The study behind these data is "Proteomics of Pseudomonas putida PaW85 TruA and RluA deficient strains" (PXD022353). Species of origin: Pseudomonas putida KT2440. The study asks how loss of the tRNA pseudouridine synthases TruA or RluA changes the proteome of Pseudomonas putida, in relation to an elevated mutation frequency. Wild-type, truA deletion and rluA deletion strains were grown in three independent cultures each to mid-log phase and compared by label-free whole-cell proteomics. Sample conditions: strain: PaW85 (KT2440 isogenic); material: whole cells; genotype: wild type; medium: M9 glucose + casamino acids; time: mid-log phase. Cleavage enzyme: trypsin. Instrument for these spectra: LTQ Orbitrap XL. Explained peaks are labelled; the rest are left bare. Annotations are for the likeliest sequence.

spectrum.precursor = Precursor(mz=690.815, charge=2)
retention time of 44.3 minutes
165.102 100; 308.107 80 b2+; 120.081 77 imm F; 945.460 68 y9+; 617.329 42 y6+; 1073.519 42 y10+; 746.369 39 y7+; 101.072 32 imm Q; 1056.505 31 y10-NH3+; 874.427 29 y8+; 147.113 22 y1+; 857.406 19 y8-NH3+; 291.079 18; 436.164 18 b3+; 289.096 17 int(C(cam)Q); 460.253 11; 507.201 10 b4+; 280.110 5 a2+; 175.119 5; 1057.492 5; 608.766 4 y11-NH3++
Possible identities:
* FC(cam)QAQEGNEAVK: 0.99
Modifications: carbamidomethylation on C2
Elemental formula: C57H89N17O21S
Monoisotopic mass: 1379.6140 Da
Bond coverage: 6 of 11
Source protein: 3-methylmercaptopropionyl-CoA dehydrogenase (PP_0368, Q88QW6)
Protein positions: 474-485